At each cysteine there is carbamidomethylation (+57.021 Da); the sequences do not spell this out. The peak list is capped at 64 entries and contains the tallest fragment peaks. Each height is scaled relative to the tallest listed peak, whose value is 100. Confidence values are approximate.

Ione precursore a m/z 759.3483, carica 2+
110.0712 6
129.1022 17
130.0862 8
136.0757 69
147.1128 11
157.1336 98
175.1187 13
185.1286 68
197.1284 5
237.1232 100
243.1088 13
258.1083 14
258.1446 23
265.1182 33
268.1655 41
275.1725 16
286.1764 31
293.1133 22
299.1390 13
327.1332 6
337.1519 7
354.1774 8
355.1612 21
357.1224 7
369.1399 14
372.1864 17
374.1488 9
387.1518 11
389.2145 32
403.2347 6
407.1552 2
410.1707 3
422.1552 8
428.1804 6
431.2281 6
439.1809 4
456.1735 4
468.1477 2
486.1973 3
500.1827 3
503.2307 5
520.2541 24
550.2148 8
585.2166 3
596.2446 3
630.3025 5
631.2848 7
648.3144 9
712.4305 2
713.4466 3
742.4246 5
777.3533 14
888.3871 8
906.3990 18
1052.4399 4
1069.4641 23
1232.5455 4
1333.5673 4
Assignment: AITYYEEQMNQK (confidence 99%)
Mods: none | Molecular formula: C66H100N16O23S | Precursor error: -3.1 ppm | Intensity explained: 88% | Backbone bonds with an ion: 10 of 11 | Precursor neutral mass: 1516.682 Da
Fragment ions:
mz,ion
147.1128,y1
275.1725,y2
389.2145,y3
520.2541,y4
648.3144,y5
777.3533,y6
906.3990,y7
1069.4641,y8
1333.5673,y10
185.1286,b2
286.1764,b3
129.1022,y1-H2O
130.0862,y1-NH3
258.1446,y2-NH3
372.1864,y3-NH3
503.2307,y4-NH3
631.2848,y5-NH3
888.3871,y7-H2O
1052.4399,y8-NH3
268.1655,b3-H2O
431.2281,b4-H2O
157.1336,a2
237.1232,TY-CO internal
243.1088,NQ internal
258.1083,EQ internal
265.1182,TY internal
293.1133,YE internal
299.1390,YY-CO internal
327.1332,YY internal
369.1399,EEQ-H2O internal
374.1488,QMN internal
387.1518,EEQ internal
410.1707,TYY-H2O internal
422.1552,YEE internal
428.1804,TYY internal
456.1735,YYE internal
550.2148,YEEQ internal
585.2166,YYEE internal
136.0757,immonium Y

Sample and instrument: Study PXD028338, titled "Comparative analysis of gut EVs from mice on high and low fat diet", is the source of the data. The analysed material came from Mus musculus. Experimental condition: material: small intestine-derived extracellular vesicles; treatment: high-fat diet; extract: ultracentrifugation and sucrose cushion EV pellet. Protease: trypsin. Spectra were acquired on Q Exactive HF.